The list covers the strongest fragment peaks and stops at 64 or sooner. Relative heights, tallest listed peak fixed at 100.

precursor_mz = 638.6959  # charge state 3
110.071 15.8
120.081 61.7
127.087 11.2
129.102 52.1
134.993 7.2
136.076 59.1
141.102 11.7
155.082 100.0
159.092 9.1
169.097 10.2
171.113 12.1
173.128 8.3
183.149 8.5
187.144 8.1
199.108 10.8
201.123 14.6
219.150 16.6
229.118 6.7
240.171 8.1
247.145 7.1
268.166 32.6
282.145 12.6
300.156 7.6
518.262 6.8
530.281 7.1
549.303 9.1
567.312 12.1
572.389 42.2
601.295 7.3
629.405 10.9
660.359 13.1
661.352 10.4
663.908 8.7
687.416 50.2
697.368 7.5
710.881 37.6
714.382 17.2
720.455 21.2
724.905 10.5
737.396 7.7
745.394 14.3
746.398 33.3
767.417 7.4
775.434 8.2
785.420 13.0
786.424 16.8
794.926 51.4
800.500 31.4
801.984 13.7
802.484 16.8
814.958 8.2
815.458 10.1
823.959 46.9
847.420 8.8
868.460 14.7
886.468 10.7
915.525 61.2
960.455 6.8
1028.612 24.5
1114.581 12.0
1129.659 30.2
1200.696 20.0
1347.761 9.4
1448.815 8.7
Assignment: PGLPTTFATLDIDGVRKI
Probability: 99%
Modifications: none
Calculated mass: 1913.0622 Da
Cleavages seen: 12 of 17
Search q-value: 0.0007
Peak identities:
* 120.081 = F immonium
* 127.087 = a2
* 155.082 = b2
* 171.113 = int GL
* 199.108 = int PT
* 201.123 = int LD-CO
* 229.118 = int LD
* 240.171 = a3
* 268.166 = b3
* 282.145 = int PTT-H2O
* 300.156 = int PTT
* 518.262 = int PTTFA
* 549.303 = b6-H2O
* 567.312 = b6
* 572.389 = y5
* 687.416 = y6
* 714.382 = b7
* 724.905 = y13++
* 775.434 = y14++
* 785.420 = b8
* 800.500 = y7
* 814.958 = y15-H2O++
* 815.458 = y15-H2O++ isotope
* 823.959 = y15++
* 868.460 = b9-H2O
* 886.468 = b9
* 915.525 = y8
* 1028.612 = y9
* 1114.581 = b11
* 1129.659 = y10
* 1200.696 = y11
* 1347.761 = y12
* 1448.815 = y13

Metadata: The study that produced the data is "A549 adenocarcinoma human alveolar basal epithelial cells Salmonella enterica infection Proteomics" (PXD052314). Species in the dataset: Escherichia coli and Homo sapiens. The sample: strain: A549; material: cells. Protease treatment was omitted before the peptides were measured. The spectra come from Orbitrap Exploris 480, and fragmentation was by HCD.